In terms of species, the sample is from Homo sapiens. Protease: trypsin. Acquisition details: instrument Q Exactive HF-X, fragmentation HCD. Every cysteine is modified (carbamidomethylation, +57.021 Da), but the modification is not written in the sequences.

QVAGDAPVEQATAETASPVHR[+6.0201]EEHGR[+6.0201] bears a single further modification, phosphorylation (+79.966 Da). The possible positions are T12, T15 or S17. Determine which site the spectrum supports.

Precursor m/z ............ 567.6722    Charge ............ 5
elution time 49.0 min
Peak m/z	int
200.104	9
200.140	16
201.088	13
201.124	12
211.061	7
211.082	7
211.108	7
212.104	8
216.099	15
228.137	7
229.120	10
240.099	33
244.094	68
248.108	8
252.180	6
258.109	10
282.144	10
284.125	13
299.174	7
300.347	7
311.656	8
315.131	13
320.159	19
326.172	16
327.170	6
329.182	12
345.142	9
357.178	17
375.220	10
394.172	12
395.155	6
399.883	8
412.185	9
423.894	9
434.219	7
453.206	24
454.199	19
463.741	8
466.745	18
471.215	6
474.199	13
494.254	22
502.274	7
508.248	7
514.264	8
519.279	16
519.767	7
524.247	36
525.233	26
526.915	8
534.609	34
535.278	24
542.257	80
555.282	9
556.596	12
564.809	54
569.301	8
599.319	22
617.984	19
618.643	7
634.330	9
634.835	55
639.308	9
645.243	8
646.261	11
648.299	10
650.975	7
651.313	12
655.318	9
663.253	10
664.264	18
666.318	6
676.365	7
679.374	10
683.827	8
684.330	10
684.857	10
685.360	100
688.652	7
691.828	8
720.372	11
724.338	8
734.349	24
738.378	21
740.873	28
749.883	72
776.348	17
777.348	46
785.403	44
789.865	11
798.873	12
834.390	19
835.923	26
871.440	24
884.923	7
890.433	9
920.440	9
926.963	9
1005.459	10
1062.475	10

It is S17, and not T15, that fits y10²⁺ at 648.299 and y11²⁺ at 683.827. The evidence from y14³⁺ at 556.596, y12²⁺ at 734.349 and y14²⁺ at 834.390 fits S17 and not T12. The modification lies on S17, hence QVAGDAPVEQATAETAS[+79.9663]PVHR[+6.0201]EEHGR[+6.0201].

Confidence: almost certain
Fragment annotation: 200.104 -> internal QA, 200.140 -> a2, 201.088 -> internal AE, 201.124 -> internal VE-CO, 211.108 -> b2-NH3, 228.137 -> b2, 229.120 -> internal VE, 240.099 -> internal EQ-H2O, 244.094 -> internal AGD, 258.109 -> internal EQ, 282.144 -> b3-NH3, 284.125 -> internal DAP, 299.174 -> b3, 315.131 -> internal AGDA, 326.172 -> internal PVE, 357.178 -> internal VEQ, 375.220 -> y3, 453.206 -> b5-H2O, 454.199 -> b5-NH3, 466.745 -> y7²⁺, 471.215 -> b5, 514.264 -> a6, 524.247 -> b6-H2O, 525.233 -> b6-NH3, 542.257 -> b6, 556.596 -> y14³⁺, 564.809 -> y9²⁺, 599.319 -> y10-H3PO4²⁺, 634.835 -> y11-H3PO4²⁺, 639.308 -> b7, 648.299 -> y10²⁺, 683.827 -> y11²⁺, 684.330 -> y11²⁺ iso1, 685.360 -> y12-H3PO4²⁺, 720.372 -> b8-H2O, 734.349 -> y12²⁺, 738.378 -> b8, 749.883 -> y13-H3PO4²⁺, 785.403 -> y14-H3PO4²⁺, 789.865 -> y13-H2O²⁺, 798.873 -> y13²⁺, 834.390 -> y14²⁺, 835.923 -> y15-H3PO4²⁺, 871.440 -> y16-H3PO4²⁺, 884.923 -> y15²⁺, 920.440 -> y16²⁺